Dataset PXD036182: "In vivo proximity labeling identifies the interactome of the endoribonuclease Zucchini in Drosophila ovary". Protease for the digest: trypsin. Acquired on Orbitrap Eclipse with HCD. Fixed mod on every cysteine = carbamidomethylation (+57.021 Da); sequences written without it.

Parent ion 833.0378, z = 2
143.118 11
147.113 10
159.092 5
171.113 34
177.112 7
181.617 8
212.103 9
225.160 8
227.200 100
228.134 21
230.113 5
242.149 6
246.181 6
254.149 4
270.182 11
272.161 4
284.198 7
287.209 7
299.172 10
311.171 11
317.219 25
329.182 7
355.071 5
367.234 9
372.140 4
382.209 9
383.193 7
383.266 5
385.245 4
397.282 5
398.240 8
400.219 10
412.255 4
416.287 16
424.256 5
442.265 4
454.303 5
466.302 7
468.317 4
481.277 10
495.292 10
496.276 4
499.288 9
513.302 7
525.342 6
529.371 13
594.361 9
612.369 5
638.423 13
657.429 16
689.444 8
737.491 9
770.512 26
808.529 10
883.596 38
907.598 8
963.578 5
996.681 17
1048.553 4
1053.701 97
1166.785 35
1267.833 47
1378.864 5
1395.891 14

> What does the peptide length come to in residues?
16 residues in total.

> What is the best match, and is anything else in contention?
VAVQTLGLLLQLVAVK [0.99]

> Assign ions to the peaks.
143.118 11 a(2)
147.113 10 y(1)
159.092 5 ?
171.113 34 b(2)
177.112 7 ?
181.617 8 ?
212.103 9 internal QT-18
225.160 8 ?
227.200 100 ?
228.134 21 internal VQ
230.113 5 internal QT
242.149 6 internal LQ
246.181 6 y(2)
254.149 4 internal TLG-18
270.182 11 b(3)
272.161 4 internal TLG
284.198 7 internal LGL
287.209 7 ?
299.172 10 internal AVQ
311.171 11 internal VQT-18
317.219 25 y(3)
329.182 7 internal VQT
355.071 5 ?
367.234 9 ?
372.140 4 ?
382.209 9 ?
383.193 7 ?
383.266 5 internal LVAV
385.245 4 internal TLGL
397.282 5 internal LGLL
398.240 8 b(4)
400.219 10 internal AVQT
412.255 4 internal QLVA
416.287 16 y(4)
424.256 5 ?
442.265 4 internal VQTL
454.303 5 internal LQLV
466.302 7 ?
468.317 4 internal LLLQ
481.277 10 b(5)-18
495.292 10 ?
496.276 4 ?
499.288 9 b(5)
513.302 7 ?
525.342 6 ?
529.371 13 y(5)
594.361 9 b(6)-18
612.369 5 b(6)
638.423 13 ?
657.429 16 y(6)
689.444 8 y(13)-18^2+
737.491 9 ?
770.512 26 y(7)
808.529 10 ?
883.596 38 y(8)
907.598 8 ?
963.578 5 ?
996.681 17 y(9)
1048.553 4 ?
1053.701 97 y(10)
1166.785 35 y(11)
1267.833 47 y(12)
1378.864 5 y(13)-17
1395.891 14 y(13)

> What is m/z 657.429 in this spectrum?
Peak at m/z 657.429, assigned y(6): the last 6 residues (QLVAVK), charge 1+.